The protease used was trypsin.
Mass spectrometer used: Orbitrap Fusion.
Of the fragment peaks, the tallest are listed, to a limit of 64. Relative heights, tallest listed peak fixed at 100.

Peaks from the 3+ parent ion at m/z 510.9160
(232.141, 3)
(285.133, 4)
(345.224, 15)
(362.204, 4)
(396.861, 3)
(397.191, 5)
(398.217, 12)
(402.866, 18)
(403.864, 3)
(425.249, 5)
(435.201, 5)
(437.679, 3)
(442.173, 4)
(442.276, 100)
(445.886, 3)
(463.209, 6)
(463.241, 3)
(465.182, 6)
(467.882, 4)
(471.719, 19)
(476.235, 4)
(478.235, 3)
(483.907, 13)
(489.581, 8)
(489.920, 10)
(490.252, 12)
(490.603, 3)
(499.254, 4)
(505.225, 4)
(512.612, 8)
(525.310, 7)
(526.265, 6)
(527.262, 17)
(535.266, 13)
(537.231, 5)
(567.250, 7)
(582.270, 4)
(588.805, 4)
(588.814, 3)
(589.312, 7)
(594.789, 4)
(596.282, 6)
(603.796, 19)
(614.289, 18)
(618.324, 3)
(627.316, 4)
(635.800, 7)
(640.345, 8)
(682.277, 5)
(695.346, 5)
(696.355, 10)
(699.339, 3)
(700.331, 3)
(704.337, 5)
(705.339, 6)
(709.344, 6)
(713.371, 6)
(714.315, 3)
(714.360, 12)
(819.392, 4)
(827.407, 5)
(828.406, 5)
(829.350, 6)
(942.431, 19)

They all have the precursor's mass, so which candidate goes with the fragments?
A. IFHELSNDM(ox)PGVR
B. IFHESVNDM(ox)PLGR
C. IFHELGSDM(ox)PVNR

Select B (IFHESVNDM(ox)PLGR).

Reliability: high
Fragment assignments: 232.141 [y2]; 285.133 [internal-FH]; 345.224 [y3]; 398.217 [b3]; 425.249 [y4-NH3]; 442.276 [y4]; 463.209 [b8-NH3++]; 471.719 [b8++]; 489.581 [p-CH4SO+++]; 489.920 [p-CH4SO+++ isotope]; 490.252 [p-CH4SO+++ 2nd isotope]; 525.310 [y5-CH4SO]; 527.262 [b4]; 589.312 [y5]; 596.282 [b5-H2O]; 603.796 [y11-CH4SO++]; 614.289 [b5]; 635.800 [y11++]; 640.345 [y6-CH4SO]; 695.346 [b6-H2O]; 700.331 [y12-H2O++]; 704.337 [y6]; 709.344 [y12++]; 713.371 [b6]; 827.407 [b7]; 942.431 [b8]